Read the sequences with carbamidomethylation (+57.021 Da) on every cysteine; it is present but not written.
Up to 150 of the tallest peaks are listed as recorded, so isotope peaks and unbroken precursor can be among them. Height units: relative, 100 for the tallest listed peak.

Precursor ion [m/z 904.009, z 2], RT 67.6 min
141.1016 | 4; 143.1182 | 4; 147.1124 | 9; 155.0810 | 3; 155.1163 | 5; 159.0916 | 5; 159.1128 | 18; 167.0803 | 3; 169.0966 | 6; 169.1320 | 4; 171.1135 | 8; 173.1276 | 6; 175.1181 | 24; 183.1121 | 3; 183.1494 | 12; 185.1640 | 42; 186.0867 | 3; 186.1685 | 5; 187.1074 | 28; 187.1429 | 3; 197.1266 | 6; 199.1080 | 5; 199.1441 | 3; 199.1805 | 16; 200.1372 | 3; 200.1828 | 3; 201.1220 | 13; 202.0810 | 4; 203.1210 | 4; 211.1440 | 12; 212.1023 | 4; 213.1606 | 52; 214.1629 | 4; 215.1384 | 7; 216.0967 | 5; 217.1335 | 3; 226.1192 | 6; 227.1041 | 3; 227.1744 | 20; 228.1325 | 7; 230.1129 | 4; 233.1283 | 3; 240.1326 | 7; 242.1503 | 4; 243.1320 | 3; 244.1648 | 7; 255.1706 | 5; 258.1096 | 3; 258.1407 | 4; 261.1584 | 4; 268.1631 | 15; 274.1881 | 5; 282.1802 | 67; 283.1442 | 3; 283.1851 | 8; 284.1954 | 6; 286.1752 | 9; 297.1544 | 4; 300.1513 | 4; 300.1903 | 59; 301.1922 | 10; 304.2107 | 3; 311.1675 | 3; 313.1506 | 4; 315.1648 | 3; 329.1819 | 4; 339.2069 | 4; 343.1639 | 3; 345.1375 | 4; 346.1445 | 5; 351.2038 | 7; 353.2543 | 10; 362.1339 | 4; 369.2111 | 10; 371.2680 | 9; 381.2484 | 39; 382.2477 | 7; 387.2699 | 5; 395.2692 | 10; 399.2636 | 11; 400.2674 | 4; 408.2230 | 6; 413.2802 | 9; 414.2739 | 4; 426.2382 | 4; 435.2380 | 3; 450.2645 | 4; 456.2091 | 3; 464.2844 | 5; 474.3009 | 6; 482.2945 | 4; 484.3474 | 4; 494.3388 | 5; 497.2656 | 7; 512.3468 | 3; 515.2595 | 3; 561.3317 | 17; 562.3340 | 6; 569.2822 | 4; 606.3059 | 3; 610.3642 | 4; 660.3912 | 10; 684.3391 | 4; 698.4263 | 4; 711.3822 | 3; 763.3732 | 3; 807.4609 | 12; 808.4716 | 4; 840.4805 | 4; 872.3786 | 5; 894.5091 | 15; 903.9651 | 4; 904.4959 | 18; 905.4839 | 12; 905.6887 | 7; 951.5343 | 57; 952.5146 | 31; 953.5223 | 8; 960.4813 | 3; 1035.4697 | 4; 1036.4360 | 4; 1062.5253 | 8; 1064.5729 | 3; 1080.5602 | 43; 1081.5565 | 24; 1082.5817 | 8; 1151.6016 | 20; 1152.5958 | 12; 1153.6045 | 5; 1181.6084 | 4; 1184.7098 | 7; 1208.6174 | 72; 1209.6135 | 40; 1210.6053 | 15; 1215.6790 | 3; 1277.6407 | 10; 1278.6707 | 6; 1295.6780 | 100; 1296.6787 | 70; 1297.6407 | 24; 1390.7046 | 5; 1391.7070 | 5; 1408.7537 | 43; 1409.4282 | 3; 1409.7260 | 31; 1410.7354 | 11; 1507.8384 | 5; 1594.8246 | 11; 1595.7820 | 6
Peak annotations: y1 (175.12) | y2 (274.19) | y3 (387.27) | y4 (474.30) | y5 (561.33) | y6 (660.39) | y7 (807.46) | y8 (894.51) | y9 (951.53) | y10 (1080.56) | y11 (1151.60) | y12 (1208.62) | y13 (1295.68) | y14 (1408.75) | y15 (1507.84) | y16 (1594.82) | b2 (213.16) | b3 (300.19) | b4 (399.26) | b5 (512.35) | y13-H2O (1277.64) | y14-H2O (1390.70) | y14-NH3 (1391.71) | b3-H2O (282.18) | b4-H2O (381.25) | b5-H2O (494.34) | a2 (185.16) | a5 (484.35) | internal VS-CO (159.11) | internal VS-H2O (169.10) | internal LS-CO (173.13) | internal LS-H2O (183.11) | internal VS (187.11) | internal LS (201.12) | internal SGA (216.10) | internal GAE (258.11) | internal VSV-H2O (268.16) | internal VSV (286.18) | internal LSGA (329.18) | internal SGAE (345.14) | a2 13C (186.17) | b2 13C (214.16) | b3-H2O 13C (283.19) | b3 13C (301.19) | b4 13C (400.27) | y5 13C (562.33) | y7 13C (808.47) | y10 13C (1081.56) | y11 13C (1152.60) | y11 13C2 (1153.60) | y12 13C (1209.61) | y13 13C (1296.68)
Top hit: LVSVLSGAEGSFVSSLVR - highly likely
Mods: none | Formula: C80H135N21O26 | Monoisotopic mass: 1805.9887 Da | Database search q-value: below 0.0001 | Protein match: Regenerating islet-derived protein 3-gamma (REG3G, Q6UW15) | Position in protein: 76-93 | Order taken from the database: L1-V2

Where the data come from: Sample species: Homo sapiens. The study compares the proteome of whole ejaculate with the proteomes of seminal plasma and spermatozoa separated from the same ejaculate. The aim is to judge whether ejaculate can serve as a simple specimen for protein markers of male fertility. Semen came from three healthy normozoospermic fertile donors; each fraction was measured by label-free shotgun proteomics with technical replicate injections. Recorded for this sample: material: whole ejaculate; clinical group: healthy normozoospermic fertile. Protease: trypsin. Mass spectrometer used: Q Exactive HF.